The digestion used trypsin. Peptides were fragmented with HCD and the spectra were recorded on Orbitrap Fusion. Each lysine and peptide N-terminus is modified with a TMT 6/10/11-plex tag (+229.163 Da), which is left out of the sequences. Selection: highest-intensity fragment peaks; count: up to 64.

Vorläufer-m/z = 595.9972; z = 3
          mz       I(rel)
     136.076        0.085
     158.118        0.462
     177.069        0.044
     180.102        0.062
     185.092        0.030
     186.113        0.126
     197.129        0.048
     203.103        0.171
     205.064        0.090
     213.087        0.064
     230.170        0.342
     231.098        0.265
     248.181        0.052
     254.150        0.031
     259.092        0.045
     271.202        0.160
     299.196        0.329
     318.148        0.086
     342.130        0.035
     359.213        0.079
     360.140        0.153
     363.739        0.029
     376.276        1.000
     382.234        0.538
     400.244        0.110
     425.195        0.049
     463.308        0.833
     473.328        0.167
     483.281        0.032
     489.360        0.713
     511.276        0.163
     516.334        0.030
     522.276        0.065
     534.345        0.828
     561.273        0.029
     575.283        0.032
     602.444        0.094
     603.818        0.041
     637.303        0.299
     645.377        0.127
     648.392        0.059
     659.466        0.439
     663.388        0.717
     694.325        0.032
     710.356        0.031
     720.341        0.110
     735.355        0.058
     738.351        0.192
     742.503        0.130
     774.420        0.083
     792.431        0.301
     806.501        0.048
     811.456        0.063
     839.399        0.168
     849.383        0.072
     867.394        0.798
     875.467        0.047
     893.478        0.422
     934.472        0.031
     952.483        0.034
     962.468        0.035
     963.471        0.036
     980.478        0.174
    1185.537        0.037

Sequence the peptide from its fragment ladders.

Precursor (3+) at m/z 595.9972: neutral mass 1784.970 Da.

Reading the y ions from the C-terminus, with water plus a proton (19.018) as the start:
y1 376.276: +357.258 = K(+229.16)
y2 489.360: +113.084 = L/I
y3 602.444: +113.084 = L/I
y4 659.466: +57.022 = G
y5 806.501: +147.035 = M(+15.99)
From the last y ion up to MH+: 979.48 = an unresolved gap

Take a proton (1.007) as the start and read the b series from the N-terminus:
b1 359.213: +358.206 = E with the terminal +229.16
b2 522.276: +163.063 = Y
b3 637.303: +115.027 = D
b4 738.351: +101.048 = T
b5 867.394: +129.043 = E
b6 980.478: +113.084 = L/I

We match the spectrum to EYDTEIM(+15.99)GLLK, calculated mass 1784.964 Da. The steps do not tell L from I, so the letters chosen there are not shown by the ladders.

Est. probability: 0.99
Peaks accounted for: 376.276: y1, 867.394: b5, 489.360: y2, 659.466: y4, 230.170: tag ion, 637.303: b3, 738.351: b4, 980.478: b6, 839.399: a5, 742.503: y5-CH4SO, 720.341: b4-H2O, 602.444: y3, 318.148: int. IM(+15.99)G, 136.076: Imm-Y, 359.213: b1, 849.383: b5-H2O, 522.276: b2, 806.501: y5, 963.471: b6-H2O iso1, 962.468: b6-H2O, 952.483: a6, 710.356: a4